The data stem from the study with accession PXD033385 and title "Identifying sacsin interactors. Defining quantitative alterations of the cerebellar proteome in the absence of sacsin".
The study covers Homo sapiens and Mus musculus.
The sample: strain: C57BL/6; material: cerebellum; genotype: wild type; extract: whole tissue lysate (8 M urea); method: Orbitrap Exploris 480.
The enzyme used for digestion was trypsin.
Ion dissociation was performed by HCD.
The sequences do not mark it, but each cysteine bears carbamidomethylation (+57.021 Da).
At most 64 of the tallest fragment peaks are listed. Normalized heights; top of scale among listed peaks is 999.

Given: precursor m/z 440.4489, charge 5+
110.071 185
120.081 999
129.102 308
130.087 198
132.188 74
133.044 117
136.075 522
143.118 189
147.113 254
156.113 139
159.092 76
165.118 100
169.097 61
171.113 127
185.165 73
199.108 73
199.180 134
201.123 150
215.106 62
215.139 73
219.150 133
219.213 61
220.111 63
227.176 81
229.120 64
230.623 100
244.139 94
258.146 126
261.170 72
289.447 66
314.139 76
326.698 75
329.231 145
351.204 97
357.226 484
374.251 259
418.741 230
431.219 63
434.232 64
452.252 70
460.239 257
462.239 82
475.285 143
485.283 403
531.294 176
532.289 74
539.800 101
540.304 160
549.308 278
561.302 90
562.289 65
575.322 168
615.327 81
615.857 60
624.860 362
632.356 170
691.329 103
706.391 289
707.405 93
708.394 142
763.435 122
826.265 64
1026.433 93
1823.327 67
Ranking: {"RREPLPSLEAVYLITPSEK": "99%"}
PTMs: none; Precursor mass error: -1.2 ppm; Share of listed intensity explained: 34%; Backbone bonds with an ion: 9 of 18; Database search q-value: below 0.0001; Order taken from the database: R1-L5, P6-S7, L13-T15, P16-E18
Peak identities:
| m/z | ion |
|---|---|
| 129.10 | y1-H2O |
| 130.09 | y1-NH3 |
| 136.08 | Y immonium |
| 147.11 | y1 |
| 230.62 | y4++ |
| 258.15 | y2-H2O |
| 326.70 | b5++ |
| 418.74 | b7++ |
| 460.24 | y4 |
| 475.29 | b8++ |
| 531.29 | b9-NH3++ |
| 539.80 | b9++ |
| 575.32 | b10++ |
| 615.86 | b11-H2O++ |
| 624.86 | b11++ |
| 706.39 | b12++ |